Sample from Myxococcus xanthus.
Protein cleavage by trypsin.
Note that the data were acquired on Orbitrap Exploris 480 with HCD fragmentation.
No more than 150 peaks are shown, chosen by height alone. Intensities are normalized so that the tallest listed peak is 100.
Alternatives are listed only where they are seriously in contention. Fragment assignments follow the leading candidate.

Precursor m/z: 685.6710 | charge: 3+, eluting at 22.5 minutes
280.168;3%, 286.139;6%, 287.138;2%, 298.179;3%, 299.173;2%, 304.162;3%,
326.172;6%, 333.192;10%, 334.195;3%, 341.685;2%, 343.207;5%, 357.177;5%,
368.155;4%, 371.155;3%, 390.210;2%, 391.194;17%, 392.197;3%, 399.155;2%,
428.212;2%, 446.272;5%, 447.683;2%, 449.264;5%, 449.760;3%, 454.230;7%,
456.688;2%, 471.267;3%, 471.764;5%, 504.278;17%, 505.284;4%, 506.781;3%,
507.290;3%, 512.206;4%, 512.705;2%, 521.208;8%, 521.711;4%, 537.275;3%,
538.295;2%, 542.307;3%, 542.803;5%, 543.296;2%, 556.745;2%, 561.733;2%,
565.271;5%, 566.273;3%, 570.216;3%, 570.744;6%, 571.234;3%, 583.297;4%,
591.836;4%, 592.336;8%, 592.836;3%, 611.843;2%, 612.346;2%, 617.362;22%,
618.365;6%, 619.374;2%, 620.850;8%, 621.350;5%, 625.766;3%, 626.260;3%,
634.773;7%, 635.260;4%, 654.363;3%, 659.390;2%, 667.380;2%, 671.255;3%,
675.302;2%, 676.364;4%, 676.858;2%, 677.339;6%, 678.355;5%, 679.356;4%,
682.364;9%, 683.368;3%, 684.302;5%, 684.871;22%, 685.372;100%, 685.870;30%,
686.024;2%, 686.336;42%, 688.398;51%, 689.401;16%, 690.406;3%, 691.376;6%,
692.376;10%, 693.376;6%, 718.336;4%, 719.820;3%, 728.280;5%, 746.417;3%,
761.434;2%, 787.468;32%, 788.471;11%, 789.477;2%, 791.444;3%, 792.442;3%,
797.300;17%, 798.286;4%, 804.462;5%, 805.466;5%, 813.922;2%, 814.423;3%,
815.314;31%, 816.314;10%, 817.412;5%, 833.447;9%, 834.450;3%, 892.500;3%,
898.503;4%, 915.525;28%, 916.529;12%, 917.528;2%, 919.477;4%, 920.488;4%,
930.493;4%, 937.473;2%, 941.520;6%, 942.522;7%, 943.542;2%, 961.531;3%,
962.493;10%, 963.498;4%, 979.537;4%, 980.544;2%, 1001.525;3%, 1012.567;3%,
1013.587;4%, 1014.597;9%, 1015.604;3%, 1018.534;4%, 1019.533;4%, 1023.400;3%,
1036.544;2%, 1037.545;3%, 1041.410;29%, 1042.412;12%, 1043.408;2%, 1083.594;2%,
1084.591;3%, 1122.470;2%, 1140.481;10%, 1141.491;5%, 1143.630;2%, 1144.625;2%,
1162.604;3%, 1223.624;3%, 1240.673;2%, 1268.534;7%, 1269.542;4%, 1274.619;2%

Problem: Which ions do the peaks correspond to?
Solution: {"688.398": "y6", "787.468": "y7", "815.314": "b8", "1041.410": "b10", "915.525": "y8", "617.362": "y5", "797.300": "b8-H2O", "504.278": "y4", "391.194": "y3", "689.401": "y6 isotope", "1042.412": "b10 isotope", "916.529": "y8 isotope", "788.471": "y7 isotope", "816.314": "b8 isotope", "1140.481": "b11", "1014.597": "y9", "521.208": "b10^2", "620.850": "y11^2", "454.230": "int(PEVQ)", "634.773": "b12^2", "1268.534": "b12", "326.172": "int(PEV)", "618.365": "y5 isotope", "570.744": "b11^2", "1141.491": "b11 isotope", "728.280": "b7", "621.350": "y11^2 isotope", "449.264": "y8-H2O^2", "512.206": "b10-H2O^2", "521.711": "b10^2 isotope", "505.284": "y4 isotope", "898.503": "y8-NH3", "1269.542": "b12 isotope", "368.155": "b3", "1015.604": "y9 isotope", "570.216": "b5", "625.766": "b12-H2O^2", "304.162": "y2", "690.406": "y6 2nd isotope", "671.255": "b6", "371.155": "int(GSPE)", "719.820": "b14^2", "392.197": "y3 isotope", "626.260": "b12-NH3^2", "1023.400": "b10-H2O", "512.705": "b10-H2O^2 isotope", "1043.408": "b10 2nd isotope", "561.733": "b11-H2O^2", "447.683": "b9-H2O^2", "1144.625": "y10 isotope", "917.528": "y8 2nd isotope", "675.302": "b13-H2O^2", "612.346": "y11-H2O^2 isotope", "456.688": "b9^2", "287.138": "y2-NH3", "1143.630": "y10", "611.843": "y11-H2O^2", "299.173": "int(QVA)", "399.155": "b8-H2O^2", "619.374": "y5 2nd isotope", "1122.470": "b11-H2O", "789.477": "y7 2nd isotope"}

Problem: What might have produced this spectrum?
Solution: THESDTGSPEVQVALLSER [99%]
Probable co-eluting peptide: ADVAAHITGTVWK (2+), giving b3 286.139, y2 333.192, b4 357.177, b5 428.212, b6 565.271, b7 678.355, y6 691.376, y7 804.462, b10 937.473, y8 941.520, b11 1036.544, y10 1083.594